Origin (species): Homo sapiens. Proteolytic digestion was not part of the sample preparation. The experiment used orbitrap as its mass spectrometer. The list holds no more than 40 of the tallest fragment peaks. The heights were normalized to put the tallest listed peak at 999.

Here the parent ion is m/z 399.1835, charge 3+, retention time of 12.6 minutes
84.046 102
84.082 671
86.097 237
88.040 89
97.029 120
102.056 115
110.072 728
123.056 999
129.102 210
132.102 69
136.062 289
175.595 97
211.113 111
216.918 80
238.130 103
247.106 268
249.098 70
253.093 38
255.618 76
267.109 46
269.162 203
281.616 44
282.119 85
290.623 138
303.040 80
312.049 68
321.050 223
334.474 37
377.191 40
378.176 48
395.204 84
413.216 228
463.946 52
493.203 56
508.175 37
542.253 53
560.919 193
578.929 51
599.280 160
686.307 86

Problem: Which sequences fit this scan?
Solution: KEHDSGEGSHI
Probability: 0.99

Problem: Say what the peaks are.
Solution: 84.046 = immonium E-H2O | 84.082 = immonium K-NH3 | 86.097 = immonium L/I | 88.040 = immonium D | 102.056 = immonium E | 110.072 = immonium H | 132.102 = y1 | 247.106 = b4-NH3(2+) | 255.618 = b4(2+) | 269.162 = y2 | 282.119 = int GSH | 290.623 = b5-NH3(2+) | 377.191 = b3-H2O | 378.176 = b3-NH3 | 395.204 = b3 | 413.216 = y4 | 493.203 = b4-NH3 | 542.253 = y5 | 599.280 = y6 | 686.307 = y7

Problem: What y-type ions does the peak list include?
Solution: y1, y2, y4, y5, y6 and y7.